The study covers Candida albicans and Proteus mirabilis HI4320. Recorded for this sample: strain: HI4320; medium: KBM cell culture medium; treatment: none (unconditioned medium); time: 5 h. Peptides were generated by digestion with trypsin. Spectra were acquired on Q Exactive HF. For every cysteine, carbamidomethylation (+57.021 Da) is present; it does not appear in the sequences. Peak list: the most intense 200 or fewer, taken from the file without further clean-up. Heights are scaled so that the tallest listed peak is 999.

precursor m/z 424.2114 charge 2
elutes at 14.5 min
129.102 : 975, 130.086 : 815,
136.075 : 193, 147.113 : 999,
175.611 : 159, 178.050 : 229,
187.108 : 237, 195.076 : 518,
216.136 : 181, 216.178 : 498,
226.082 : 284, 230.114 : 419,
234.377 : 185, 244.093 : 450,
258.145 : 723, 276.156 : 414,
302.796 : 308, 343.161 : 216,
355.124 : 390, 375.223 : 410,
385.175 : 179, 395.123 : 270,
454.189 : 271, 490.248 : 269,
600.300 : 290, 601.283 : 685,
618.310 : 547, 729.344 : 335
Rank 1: TQQDVEK
Confidence: 99%
Chemical formula: C34H58N10O15
Matched intensity: 66%
Source protein: Protein GrpE (grpE, B4F059)
Location: 85-91
Protein's organism: Proteus mirabilis
Precursor neutral mass: 846.408 Da
Residues the ladder does not order: T1-Q2
Labelled peaks: [(129.102, "y1-H2O"), (130.086, "y1-NH3"), (147.113, "y1"), (230.114, "b2"), (244.093, "QD internal"), (258.145, "y2-H2O"), (276.156, "y2"), (343.161, "QDV internal"), (375.223, "y3"), (490.248, "y4"), (600.300, "y5-H2O"), (601.283, "y5-NH3"), (618.310, "y5"), (729.344, "y6-NH3")]